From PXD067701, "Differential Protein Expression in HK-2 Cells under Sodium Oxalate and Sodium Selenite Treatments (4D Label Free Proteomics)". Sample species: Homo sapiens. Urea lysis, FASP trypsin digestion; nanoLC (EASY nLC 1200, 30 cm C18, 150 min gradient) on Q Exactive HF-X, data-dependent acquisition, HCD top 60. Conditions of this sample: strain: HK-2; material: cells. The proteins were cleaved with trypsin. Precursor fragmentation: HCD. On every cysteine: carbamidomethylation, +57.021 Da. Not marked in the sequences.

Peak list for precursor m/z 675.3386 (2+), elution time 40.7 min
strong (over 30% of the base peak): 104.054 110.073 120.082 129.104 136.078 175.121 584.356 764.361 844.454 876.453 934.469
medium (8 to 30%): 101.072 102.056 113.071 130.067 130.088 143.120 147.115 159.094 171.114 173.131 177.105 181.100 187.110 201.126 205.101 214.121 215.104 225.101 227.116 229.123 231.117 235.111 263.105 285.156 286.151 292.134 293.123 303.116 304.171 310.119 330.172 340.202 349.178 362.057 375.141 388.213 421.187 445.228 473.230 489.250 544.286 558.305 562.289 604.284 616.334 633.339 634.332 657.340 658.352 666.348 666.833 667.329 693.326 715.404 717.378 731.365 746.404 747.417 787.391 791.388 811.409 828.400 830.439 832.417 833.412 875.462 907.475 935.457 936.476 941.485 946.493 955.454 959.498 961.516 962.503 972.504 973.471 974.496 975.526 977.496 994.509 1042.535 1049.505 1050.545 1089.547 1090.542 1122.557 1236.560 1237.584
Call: IGGGMGIAMCVQR 99%
Mods: only the fixed ones; Molecular formula: C54H96N18O16S3; Calculated monoisotopic mass: 1348.6414 Da; Error: +15.7 ppm; Bond coverage: 9 of 12; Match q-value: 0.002; Taxon: Homo sapiens; Precursor neutral mass: 1348.663 Da
Assigned peaks:
- 101.07: imm(Q)
- 104.05: imm(M)
- 143.12: a2
- 171.11: b2
- 175.12: y1
- 285.16: b4
- 286.15: y2-NH3
- 445.23: a6
- 473.23: b6
- 562.29: y4
- 657.34: b8
- 666.83: prec-NH3^2
- 693.33: y5
- 764.36: y6
- 934.47: y8
- 1236.56: y12